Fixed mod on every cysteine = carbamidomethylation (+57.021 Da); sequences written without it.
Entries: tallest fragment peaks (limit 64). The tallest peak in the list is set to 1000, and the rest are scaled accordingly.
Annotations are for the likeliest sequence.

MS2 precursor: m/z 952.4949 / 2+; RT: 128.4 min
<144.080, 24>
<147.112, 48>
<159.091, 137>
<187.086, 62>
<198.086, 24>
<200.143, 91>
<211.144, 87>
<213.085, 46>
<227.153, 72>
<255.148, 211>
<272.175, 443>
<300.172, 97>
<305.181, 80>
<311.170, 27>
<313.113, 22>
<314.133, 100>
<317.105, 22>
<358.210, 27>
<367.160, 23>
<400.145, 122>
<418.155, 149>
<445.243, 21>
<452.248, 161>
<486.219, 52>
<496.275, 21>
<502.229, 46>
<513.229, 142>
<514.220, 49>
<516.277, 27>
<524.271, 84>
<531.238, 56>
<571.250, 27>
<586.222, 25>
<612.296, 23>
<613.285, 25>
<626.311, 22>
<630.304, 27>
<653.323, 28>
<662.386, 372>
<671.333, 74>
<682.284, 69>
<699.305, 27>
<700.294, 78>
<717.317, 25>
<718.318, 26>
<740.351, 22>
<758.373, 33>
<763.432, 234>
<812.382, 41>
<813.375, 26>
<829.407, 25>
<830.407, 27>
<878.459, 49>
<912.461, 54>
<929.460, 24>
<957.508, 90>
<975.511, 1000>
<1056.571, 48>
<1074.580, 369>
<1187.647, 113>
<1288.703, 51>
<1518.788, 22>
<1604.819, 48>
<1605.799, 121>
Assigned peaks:
- 147.112: y1
- 305.181: y3
- 452.248: y4
- 662.386: y6
- 763.432: y7
- 878.459: y8
- 975.511: y9
- 1074.580: y10
- 1288.703: y12
- 1604.819: y15
- 300.172: b2
- 502.229: b4
- 717.317: b6
- 830.407: b7
- 929.460: b8
- 957.508: y9-H2O
- 1056.571: y10-H2O
- 699.305: b6-H2O
- 700.294: b6-NH3
- 812.382: b7-H2O
- 813.375: b7-NH3
- 272.175: a2
- 211.144: internal-PL
- 213.085: internal-PD
- 314.133: internal-PDT
- 358.210: internal-PLF
- 418.155: internal-SDNT
- 445.243: internal-PLFS
- 516.277: internal-PLFSA
- 524.271: internal-PDTPL
- 671.333: internal-PDTPLF
- 159.091: immonium W
Possible sequences:
- WISDNTIVPDTPLFSAK 99%
Precursor mass error: +1.3 ppm
Bond coverage: 12 of 16
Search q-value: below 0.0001
Precursor neutral mass: 1902.975 Da

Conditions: Origin (species): Mytilus edulis. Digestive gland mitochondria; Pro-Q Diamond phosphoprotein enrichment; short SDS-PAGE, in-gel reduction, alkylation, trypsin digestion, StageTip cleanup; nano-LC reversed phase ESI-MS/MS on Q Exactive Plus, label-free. Conditions of this sample: material: digestive gland mitochondria; extract: phosphoprotein enrichment; treatment: hypoxia-reoxygenation (10 min anoxia, 15 min reoxygenation). Proteins were digested with trypsin.